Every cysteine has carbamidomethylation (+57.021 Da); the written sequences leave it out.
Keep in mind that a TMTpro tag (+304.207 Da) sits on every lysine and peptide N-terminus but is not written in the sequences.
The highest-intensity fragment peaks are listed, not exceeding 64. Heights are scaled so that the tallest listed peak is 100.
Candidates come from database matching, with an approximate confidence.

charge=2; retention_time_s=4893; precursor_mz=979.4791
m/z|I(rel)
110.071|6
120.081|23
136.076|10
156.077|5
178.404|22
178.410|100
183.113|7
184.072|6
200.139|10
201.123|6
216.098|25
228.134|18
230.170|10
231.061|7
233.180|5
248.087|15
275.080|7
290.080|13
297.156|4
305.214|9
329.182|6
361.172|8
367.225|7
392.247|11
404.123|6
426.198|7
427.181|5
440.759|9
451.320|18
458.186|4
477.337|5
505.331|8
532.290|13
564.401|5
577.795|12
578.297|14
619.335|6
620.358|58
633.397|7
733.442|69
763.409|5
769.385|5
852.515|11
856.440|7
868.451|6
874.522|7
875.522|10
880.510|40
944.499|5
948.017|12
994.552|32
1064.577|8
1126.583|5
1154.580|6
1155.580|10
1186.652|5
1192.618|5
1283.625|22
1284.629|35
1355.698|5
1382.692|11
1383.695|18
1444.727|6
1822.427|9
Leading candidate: SLDLFNCEVTNLND
Chance of being right: 99%
Modifications: only the fixed ones
Molecular formula: C77[13C]7H133N19[15N]2O30S
Mass error: +0.7 ppm
Share of listed intensity explained: 43%
Backbone bonds with an ion: 11 of 13
Measured neutral mass: 1956.944 Da
Peptide ends: one end was not made by the enzyme
Stretches of unproven order: T10-N11, N13-D14
Interpreted peaks:
248.09  y2
361.17  y3
392.25  b1
505.33  b2
620.36  b3
733.44  b4
880.51  b5
994.55  b6
1154.58  b7
1283.63  b8
1382.69  b9
231.06  y2-NH3
458.19  y4-NH3
477.34  a2
852.52  a5
1126.58  a7
329.18  int(TNL)
404.12  int(NCE)
120.08  F immonium
305.21  intact tag
1383.70  b9 isotope

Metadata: Taxonomy: Homo sapiens. Sample conditions: strain: HCT116; material: cell lysate; extract: soluble fraction after 48-58 °C heat gradient; multiplexed treatments: water control, O-acetyl-ADP-ribose, ADP-ribose, nicotinamide, NAD, AMP (1 mM each). The peptides result from digestion with trypsin. Instrument = Orbitrap Fusion Lumos; fragmentation = HCD.